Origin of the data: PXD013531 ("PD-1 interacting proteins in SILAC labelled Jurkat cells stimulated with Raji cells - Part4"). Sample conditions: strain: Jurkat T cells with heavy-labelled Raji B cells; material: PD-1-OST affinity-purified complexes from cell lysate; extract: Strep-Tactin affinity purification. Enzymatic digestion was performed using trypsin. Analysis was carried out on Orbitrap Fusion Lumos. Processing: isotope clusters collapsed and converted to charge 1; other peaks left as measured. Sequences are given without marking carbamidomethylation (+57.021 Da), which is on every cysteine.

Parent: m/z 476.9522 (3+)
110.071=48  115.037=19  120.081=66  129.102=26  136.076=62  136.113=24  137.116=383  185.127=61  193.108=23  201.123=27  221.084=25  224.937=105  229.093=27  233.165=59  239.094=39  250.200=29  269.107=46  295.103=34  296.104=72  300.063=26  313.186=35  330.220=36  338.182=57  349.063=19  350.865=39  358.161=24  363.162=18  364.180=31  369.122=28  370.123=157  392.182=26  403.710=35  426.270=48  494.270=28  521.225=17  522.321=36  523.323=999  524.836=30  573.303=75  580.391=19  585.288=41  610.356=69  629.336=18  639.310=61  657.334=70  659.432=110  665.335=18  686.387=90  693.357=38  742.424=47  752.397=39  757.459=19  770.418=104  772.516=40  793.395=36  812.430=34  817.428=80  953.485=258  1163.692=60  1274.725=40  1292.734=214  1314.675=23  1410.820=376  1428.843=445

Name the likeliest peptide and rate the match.
K[+8.0142]EDLYLK[+8.0142]PIQR[+10.0083] (99%)

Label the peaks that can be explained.
136.076 imm Y, 185.127 y1, 313.186 y2, 330.220 y5²⁺, 358.161 EDL internal, 392.182 DLY internal, 426.270 y3, 494.270 b4, 521.225 EDLY internal, 523.323 y4, 524.836 y8²⁺, 629.336 a5, 657.334 b5, 659.432 y5, 742.424 a6, 770.418 b6, 772.516 y6, 1163.692 y9, 1274.725 y10-H2O, 1292.734 y10, 1428.843 prec

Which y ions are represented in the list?
y1, y2, y3, y4, y5, y6, y8, y9 and y10.

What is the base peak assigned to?
The peak at m/z 523.323 comes from y4, that is, the last 4 residues (PIQR), charge 1+.

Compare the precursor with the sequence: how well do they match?
Referenced to the computed m/z of 476.9522, the error is +0.1 ppm.

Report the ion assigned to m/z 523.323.
m/z 523.323 is labelled y4, which refers to the last 4 residues (PIQR), charge 1+.